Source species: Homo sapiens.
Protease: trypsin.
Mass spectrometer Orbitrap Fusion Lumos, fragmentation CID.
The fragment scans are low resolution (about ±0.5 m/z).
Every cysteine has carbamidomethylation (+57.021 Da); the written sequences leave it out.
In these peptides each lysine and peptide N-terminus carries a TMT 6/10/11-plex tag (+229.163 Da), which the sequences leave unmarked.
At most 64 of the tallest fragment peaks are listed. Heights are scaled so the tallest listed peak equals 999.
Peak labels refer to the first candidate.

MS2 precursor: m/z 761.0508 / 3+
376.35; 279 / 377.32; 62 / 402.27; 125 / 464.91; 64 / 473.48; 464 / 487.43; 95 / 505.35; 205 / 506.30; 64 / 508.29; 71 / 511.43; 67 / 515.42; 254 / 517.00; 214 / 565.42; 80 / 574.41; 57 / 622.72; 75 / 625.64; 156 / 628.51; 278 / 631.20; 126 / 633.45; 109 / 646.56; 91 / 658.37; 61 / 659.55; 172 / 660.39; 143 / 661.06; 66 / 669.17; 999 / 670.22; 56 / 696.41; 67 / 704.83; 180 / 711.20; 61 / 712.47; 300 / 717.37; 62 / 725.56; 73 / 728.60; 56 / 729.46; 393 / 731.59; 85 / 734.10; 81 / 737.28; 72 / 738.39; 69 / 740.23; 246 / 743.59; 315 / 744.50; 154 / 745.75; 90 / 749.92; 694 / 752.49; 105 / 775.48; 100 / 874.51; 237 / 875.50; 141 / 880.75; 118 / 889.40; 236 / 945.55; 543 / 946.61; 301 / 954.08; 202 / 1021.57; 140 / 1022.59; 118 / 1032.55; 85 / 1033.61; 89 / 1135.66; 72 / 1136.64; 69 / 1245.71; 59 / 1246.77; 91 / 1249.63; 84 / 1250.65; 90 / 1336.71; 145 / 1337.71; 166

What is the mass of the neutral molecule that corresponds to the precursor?
It is 2280.131 Da, since (m/z − 1.00728) × 3 gives that value.

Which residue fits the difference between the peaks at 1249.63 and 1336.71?
Gap 87.08: serine (S), residue mass 87.03.

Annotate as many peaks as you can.
y1 = 376.35; y2 = 505.35; y3 = 633.45; y6 = 945.55; y6^2 = 473.48; y7 = 1032.55; y7^2 = 517.00; y9^2 = 631.20; y10^2 = 704.83; b5 = 775.48; b6 = 874.51; b7 = 1021.57; b8 = 1135.66; b9 = 1249.63; b9^2 = 625.64; b10 = 1336.71; b10^2 = 669.17; b11^2 = 717.37; b14^2 = 889.40; y2-H2O = 487.43; y4-H2O = 729.46; y1 iso1 = 377.32; y2 iso1 = 506.30; b6 iso1 = 875.50; y6 iso1 = 946.61

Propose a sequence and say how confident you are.
ADTEEVFNNSPTNQEK
Certainty: 99%

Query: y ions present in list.
y1, y2, y3, y6, y7, y9 and y10.